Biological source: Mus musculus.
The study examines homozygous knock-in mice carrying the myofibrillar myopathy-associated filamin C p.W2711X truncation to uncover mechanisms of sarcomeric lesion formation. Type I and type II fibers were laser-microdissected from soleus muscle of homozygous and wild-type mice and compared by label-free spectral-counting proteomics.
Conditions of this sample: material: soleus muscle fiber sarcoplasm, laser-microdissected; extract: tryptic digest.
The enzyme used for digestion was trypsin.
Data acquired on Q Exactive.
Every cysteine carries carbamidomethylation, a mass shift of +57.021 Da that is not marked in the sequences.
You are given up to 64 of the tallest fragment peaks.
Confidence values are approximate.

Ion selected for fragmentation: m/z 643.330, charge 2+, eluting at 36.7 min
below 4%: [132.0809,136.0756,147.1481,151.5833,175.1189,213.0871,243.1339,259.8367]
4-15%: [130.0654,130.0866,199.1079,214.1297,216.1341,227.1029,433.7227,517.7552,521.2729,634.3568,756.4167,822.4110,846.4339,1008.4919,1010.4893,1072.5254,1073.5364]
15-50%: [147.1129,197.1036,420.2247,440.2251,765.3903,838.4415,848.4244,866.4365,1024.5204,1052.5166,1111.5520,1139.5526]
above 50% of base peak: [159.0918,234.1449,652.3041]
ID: GRPEPDITWSK [very strong]
Calculated mass: 1284.6463 Da
Observed mass: 1284.645 Da
Order not fixed by the main ion series: G1-R2, P3-E4, P5-D6
Fragment matches: 130.0866 = y1-NH3; 147.1129 = y1; 159.0918 = imm. W; 197.1036 = b2-NH3; 199.1079 = internal-PE-CO; 213.0871 = internal-PD; 214.1297 = b2; 216.1341 = y2-H2O; 227.1029 = internal-PE; 234.1449 = y2; 420.2247 = y3; 433.7227 = b8^2+; 440.2251 = b4; 517.7552 = b9-H2O^2+; 521.2729 = y4; 634.3568 = y5; 652.3041 = b6; 765.3903 = b7; 838.4415 = a8; 846.4339 = y7; 848.4244 = b8-H2O; 866.4365 = b8; 1024.5204 = a9; 1052.5166 = b9; 1072.5254 = y9; 1073.5364 = y9 iso1; 1111.5520 = a10; 1139.5526 = b10